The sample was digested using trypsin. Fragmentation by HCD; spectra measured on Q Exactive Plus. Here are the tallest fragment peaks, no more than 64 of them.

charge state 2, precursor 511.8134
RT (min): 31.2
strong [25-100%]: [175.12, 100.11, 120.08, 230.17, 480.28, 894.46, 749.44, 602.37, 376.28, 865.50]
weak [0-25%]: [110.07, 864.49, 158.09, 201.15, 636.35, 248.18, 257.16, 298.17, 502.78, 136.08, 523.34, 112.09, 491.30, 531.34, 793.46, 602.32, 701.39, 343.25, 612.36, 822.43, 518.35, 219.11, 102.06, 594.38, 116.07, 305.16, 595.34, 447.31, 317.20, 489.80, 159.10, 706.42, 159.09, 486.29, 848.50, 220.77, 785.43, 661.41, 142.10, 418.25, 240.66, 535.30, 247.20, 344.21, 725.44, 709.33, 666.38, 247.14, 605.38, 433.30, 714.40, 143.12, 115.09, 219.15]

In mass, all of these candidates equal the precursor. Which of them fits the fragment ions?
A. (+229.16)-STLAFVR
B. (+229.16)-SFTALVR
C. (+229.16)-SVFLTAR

Option A.

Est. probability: 99%
Annotated peaks:
- imm R-17, 112.09
- imm F, 120.08
- y1-17, 158.09
- y1, 175.12
- tag ion, 230.17
- y2-17, 257.16
- b1, 317.20
- b2, 418.25
- b3, 531.34
- b4, 602.37
- y5, 605.38
- y6, 706.42
- b5, 749.44
- b6, 848.50